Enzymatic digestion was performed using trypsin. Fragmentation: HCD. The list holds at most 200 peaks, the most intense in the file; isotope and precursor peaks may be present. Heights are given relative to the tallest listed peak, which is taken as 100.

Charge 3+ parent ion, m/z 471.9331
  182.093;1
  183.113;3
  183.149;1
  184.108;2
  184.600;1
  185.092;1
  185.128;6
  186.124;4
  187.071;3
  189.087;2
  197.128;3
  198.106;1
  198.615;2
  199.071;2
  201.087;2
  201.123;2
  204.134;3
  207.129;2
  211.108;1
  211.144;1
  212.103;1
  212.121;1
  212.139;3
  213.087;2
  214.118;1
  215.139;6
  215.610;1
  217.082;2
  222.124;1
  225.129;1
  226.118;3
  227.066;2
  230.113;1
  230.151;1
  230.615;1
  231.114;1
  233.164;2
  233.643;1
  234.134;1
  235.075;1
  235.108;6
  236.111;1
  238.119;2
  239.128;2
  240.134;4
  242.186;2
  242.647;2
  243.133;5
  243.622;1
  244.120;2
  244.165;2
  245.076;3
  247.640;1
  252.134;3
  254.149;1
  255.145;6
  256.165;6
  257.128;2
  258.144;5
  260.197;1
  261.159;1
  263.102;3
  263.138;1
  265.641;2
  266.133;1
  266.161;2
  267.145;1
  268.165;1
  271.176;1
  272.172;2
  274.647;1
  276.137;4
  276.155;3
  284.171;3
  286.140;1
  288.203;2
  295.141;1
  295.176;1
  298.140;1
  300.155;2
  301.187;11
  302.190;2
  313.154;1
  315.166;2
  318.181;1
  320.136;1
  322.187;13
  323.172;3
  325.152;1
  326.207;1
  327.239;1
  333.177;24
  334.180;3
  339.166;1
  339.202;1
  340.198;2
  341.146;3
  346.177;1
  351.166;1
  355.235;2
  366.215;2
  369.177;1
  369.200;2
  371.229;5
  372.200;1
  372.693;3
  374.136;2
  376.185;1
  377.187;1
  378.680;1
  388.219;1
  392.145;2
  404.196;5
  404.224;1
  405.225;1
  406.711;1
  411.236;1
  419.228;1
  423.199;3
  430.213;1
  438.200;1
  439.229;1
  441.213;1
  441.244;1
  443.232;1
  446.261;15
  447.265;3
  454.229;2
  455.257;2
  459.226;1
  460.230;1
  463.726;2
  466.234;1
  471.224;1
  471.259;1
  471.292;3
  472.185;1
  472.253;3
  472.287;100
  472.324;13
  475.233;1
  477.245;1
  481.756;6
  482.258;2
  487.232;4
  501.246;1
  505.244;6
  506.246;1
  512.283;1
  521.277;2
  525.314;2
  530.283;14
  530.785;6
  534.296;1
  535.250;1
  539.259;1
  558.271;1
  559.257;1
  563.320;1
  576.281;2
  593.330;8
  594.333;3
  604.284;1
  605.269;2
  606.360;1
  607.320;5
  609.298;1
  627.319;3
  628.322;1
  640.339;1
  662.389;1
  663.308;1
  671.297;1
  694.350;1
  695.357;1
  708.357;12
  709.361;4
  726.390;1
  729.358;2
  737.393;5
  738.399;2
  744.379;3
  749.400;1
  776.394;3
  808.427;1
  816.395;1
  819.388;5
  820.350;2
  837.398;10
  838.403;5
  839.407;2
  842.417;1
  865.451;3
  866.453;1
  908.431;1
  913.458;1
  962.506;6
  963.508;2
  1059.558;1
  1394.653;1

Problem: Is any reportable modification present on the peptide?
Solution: The answer is no.

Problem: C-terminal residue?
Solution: That is lysine (K).

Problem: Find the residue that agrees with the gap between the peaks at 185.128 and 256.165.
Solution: The gap comes to 71.037. The residue that fits is alanine (A), residue mass 71.037.

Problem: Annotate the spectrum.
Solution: 185.128 = b2, 256.165 = b3, 266.161 = y2-H2O, 267.145 = y2-NH3, 284.171 = y2, 327.239 = a4, 355.235 = b4, 369.200 = y6^2, 481.756 = y9^2, 482.258 = y9^2 13C, 521.277 = y10-H2O^2, 525.314 = y4, 530.283 = y10^2, 530.785 = y10^2 13C, 606.360 = b7, 640.339 = y5, 737.393 = y6, 738.399 = y6 13C, 808.427 = y7, 865.451 = y8, 866.453 = y8 13C, 962.506 = y9, 963.508 = y9 13C, 1059.558 = y10

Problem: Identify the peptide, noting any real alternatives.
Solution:
1. IAAVPPGAPDQLHK - 99%
Probably co-isolated: M[Oxidation]KQTAEDFLGEK, 3+, precursor 471.56. Ions: 276.137 = b2, 276.155 = y2, 333.177 = y3, 404.196 = b3, 446.261 = y4, 505.244 = b4, 576.281 = b5, 593.330 = y5, 708.357 = y6, 820.350 = b7, 837.398 = y7, 908.431 = y8